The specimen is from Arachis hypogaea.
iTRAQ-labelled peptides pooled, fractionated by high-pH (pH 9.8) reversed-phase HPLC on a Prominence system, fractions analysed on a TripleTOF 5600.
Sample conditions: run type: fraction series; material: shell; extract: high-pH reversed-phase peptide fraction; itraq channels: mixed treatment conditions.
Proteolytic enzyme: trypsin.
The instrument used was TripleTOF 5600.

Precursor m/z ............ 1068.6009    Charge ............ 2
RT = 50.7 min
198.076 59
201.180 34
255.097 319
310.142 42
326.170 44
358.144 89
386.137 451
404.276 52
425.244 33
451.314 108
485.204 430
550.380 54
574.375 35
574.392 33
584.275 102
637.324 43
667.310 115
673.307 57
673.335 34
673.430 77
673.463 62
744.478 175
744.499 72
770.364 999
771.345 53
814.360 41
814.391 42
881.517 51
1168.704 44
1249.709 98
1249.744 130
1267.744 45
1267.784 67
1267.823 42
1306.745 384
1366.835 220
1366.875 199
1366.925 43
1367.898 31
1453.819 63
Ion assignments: 326.170: int PID, 404.276: b1, 574.392: b3, 673.307: y7, 673.463: b4, 744.499: b5, 770.364: y8, 1168.704: b9, 1267.784: b10, 1366.875: b11
Candidate: [iTRAQ8plex]-VGLVAPIDVVVPPGNTGLD (90%)
Modifications: an iTRAQ 8-plex tag on the N-terminus
Formula: C90[13C]7H162N23[15N]O29
Mass error: -12.7 ppm
Bond coverage: 8 of 18
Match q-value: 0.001
Neutral mass: 2135.187 Da
Residues whose order the peaks leave open: G2-L3, P6-V9, P13-D19